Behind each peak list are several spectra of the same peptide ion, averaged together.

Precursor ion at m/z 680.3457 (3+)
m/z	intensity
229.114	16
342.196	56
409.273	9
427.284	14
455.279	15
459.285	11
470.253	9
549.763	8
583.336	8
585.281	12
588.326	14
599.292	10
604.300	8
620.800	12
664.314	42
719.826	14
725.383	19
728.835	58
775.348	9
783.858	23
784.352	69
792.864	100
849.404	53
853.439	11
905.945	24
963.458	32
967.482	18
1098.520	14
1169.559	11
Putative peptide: IDLIQESAAMNQHEAIQK
Conf.: 99%
Calculated mass: 2038.0153 Da | Order taken from the database: A15-K18
Peaks accounted for:
b2: 229.114
b3: 342.196
a4: 427.284
b4: 455.279
y4: 459.285
DLIQ internal: 470.253
y9++: 549.763
b5: 583.336
y10++: 585.281
y5: 588.326
y16+++: 604.300
y11++: 620.800
y12++: 664.314
y13-H2O++: 719.826
y6: 725.383
y13++: 728.835
y14-H2O++: 783.858
y14-NH3++: 784.352
y14++: 792.864
y15++: 849.404
y7: 853.439
y16++: 905.945
y17++: 963.458
y8: 967.482
y9: 1098.520
y10: 1169.559

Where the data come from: The origin of the sample is Zea mays. Frag. method: CID.